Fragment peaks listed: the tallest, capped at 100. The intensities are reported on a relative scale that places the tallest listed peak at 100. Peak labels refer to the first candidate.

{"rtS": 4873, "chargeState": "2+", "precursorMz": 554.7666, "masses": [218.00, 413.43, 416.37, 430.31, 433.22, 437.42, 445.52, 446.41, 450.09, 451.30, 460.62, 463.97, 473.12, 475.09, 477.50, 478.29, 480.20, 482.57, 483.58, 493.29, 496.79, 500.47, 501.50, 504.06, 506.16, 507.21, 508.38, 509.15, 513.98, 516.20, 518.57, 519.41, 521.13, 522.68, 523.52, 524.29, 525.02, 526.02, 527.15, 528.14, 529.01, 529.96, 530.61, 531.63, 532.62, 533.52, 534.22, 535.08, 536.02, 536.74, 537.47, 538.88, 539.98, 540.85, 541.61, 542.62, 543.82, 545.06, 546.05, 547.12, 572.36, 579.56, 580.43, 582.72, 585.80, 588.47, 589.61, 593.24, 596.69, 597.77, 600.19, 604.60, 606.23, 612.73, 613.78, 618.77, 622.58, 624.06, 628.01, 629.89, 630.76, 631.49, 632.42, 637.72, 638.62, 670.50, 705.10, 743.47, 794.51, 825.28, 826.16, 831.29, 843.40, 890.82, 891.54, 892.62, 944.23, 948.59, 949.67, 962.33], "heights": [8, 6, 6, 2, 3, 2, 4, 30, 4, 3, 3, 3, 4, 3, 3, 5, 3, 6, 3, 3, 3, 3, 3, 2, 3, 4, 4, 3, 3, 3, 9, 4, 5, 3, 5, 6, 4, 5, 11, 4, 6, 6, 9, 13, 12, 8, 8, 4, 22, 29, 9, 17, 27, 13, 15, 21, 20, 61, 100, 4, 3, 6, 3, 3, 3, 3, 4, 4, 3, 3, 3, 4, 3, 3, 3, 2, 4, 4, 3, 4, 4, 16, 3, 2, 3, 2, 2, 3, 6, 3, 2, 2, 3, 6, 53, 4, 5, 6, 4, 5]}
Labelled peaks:
413.43	y3 +FLK[Label:13C(6)]
631.49	y5 +SM
794.51	y6 +Y
891.54	y7 +P
446.41	y7²⁺
948.59	y8 +G
478.29	b4
843.40	b7 +SMF
546.05	parent-H2O²⁺
632.42	y5 isotope
892.62	y7 isotope
949.67	y8 isotope
Likeliest peptide: C[Carbamidomethyl]GPYSMFLK[Label:13C(6)], high, 98%
Modifications: carbamidomethylation on C1 and a heavy SILAC label on K9 | Formula: C44[13C]6H75N11O13S2 | Backbone bonds with an ion: 6 of 8 | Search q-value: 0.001 | Precursor neutral mass: 1107.519 Da

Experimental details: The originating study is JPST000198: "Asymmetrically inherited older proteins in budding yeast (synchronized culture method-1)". Biological source: Saccharomyces cerevisiae. Conditions of this sample: material: mother cells; treatment: alpha-factor synchronization; time: one cell cycle after G1 release; fraction: fraction 20. The enzyme used for digestion was trypsin. Which instrument? LTQ Orbitrap. Fragments were measured at unit resolution, so match them within 0.5 m/z.